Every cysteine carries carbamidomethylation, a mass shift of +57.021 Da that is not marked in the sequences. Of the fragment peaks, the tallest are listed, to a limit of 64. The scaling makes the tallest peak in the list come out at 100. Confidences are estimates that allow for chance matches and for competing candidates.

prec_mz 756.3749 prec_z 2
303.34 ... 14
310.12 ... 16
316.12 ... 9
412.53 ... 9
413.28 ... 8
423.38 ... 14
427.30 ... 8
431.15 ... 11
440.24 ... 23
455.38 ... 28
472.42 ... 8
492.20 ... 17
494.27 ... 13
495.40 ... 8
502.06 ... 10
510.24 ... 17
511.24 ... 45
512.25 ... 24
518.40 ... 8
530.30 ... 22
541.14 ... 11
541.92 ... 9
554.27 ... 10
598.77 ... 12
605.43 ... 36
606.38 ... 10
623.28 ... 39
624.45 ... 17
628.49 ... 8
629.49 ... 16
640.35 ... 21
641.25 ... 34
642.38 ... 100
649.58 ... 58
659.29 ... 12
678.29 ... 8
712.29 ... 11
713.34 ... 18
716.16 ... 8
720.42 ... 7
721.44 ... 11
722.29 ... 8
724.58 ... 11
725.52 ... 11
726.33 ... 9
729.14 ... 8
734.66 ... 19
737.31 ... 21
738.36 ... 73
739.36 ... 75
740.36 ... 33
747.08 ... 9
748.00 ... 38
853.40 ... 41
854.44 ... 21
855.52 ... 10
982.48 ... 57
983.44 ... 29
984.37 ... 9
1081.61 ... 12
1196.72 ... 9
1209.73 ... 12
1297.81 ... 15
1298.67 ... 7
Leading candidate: TLTDVEVNEAHQR (99%)
PTMs: none; Bonds covered: 9 of 12; Protein match: Phenylalanine--tRNA ligase beta subunit (pheT, Q1D6D9); Protein's organism: Myxococcus xanthus; Observed mass: 1510.735 Da; Residues the ladder does not order: T1-L2, V7-N8, Q12-R13
Identified fragments: b3 at 316.12, y7^2+ at 427.30, b4 at 431.15, y3 at 440.24, y4-NH3 at 494.27, y4 at 511.24, b5 at 530.30, y10^2+ at 598.77, b11^2+ at 605.43, y5-NH3 at 623.28, y5-NH3 isotope at 624.45, y5 at 640.35, b6-H2O at 641.25, y11^2+ at 649.58, b6 at 659.29, y6-NH3 at 737.31, y7 at 853.40, y8 at 982.48, y9 at 1081.61, y10 at 1196.72, b11 at 1209.73

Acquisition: Sampled organism(s): Myxococcus xanthus DK 1622. Proteomics of Myxococcus xanthus colony boundaries formed between wild-type DK1622 and the incompatible immunity mutant ΔMXAN_0049 on agar plates. Cells from the boundary zone are compared with cells from non-boundary interaction zones (DK1622 against DK1622 and ΔMXAN_0049 against ΔMXAN_0049), with three biological replicates each. Proteins were cut into peptides with trypsin. The instrument in this experiment was LTQ Orbitrap Velos; ions were fragmented by CID. Fragment m/z values are accurate only to about 0.5.